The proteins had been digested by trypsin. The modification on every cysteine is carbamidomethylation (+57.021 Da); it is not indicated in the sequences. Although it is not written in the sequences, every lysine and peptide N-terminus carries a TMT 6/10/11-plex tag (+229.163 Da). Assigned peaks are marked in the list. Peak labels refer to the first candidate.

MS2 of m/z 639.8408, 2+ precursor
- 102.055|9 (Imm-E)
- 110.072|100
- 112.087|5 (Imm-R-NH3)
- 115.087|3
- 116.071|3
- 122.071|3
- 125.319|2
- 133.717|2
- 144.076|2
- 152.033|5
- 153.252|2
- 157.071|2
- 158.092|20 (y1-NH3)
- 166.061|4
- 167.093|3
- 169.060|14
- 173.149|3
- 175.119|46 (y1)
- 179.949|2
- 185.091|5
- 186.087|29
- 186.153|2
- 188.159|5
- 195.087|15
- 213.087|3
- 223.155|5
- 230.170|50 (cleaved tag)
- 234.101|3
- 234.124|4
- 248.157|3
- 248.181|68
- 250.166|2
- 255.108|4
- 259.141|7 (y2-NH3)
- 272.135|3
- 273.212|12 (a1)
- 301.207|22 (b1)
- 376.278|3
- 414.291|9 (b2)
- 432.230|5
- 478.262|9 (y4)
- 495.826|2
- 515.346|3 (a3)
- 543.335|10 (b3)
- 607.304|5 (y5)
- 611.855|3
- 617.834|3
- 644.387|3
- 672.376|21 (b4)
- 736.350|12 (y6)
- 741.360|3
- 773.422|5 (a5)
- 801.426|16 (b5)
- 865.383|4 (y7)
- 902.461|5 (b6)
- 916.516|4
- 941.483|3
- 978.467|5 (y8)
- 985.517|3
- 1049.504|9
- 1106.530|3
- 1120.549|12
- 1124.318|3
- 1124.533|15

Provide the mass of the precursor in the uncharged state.
1277.667 Da, from (m/z − 1.00728) × 2.

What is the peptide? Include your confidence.
1. AIEEETTTR, 99%

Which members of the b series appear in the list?
b1, b2, b3, b4, b5 and b6.

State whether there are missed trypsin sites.
There are none.